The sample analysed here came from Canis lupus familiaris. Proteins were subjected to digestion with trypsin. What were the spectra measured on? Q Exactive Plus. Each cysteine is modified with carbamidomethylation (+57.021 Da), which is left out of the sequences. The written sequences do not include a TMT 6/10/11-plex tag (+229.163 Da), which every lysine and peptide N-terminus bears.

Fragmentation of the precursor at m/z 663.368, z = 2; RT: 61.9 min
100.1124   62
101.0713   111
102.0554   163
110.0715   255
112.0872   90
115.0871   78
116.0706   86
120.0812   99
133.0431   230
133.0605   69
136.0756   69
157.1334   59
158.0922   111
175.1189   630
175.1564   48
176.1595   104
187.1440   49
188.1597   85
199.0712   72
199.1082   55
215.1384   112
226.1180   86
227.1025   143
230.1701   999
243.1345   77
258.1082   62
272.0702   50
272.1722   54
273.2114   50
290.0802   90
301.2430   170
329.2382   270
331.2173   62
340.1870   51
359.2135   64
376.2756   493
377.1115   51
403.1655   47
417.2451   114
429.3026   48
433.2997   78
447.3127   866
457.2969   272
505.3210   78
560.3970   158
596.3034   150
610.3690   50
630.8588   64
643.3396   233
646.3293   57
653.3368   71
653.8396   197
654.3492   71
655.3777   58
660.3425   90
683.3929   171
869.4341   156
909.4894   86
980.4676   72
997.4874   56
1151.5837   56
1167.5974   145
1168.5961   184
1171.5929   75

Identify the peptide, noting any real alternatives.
{"VQPEPELER": 0.98}

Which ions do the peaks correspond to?
101.0713 -> immonium Q, 102.0554 -> immonium E, 112.0872 -> immonium R-NH3, 158.0922 -> y1-NH3, 175.1189 -> y1, 230.1701 -> tag ion, 301.2430 -> a1, 329.2382 -> b1, 340.1870 -> int PEL, 417.2451 -> y3, 429.3026 -> a2, 457.2969 -> b2, 643.3396 -> y5, 683.3929 -> b4, 869.4341 -> y7, 909.4894 -> b6, 980.4676 -> y8-NH3, 997.4874 -> y8

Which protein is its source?
Apolipoprotein E (APOE, P18649), residues 20 to 28; number of other genes with the same peptide: 1.

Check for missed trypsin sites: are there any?
None.

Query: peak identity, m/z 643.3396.
That's y5 at m/z 643.3396, in other words the last 5 residues (PELER), charge 1+.